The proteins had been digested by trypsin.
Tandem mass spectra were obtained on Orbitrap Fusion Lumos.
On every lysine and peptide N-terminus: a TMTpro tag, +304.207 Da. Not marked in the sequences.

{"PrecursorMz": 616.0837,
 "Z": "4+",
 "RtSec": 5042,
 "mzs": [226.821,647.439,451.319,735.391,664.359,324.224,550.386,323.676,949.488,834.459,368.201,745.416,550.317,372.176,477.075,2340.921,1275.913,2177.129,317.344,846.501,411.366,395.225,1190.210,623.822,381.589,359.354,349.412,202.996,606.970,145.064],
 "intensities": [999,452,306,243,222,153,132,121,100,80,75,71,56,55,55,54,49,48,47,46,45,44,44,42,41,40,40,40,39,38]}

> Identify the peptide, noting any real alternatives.
SGTNAVDYEELMSLPVK [99%]

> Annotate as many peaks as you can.
324.224 is y3²⁺, 372.176 is EEL internal, 451.319 is y1, 550.317 is b3, 550.386 is y2, 647.439 is y3, 664.359 is b4, 735.391 is b5, 834.459 is b6, 949.488 is b7

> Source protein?
EcxA zinc-binding domain-containing protein (Bd3137, Q6MIL8), residues 476 to 492.

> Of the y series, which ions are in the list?
y1, y2 and y3.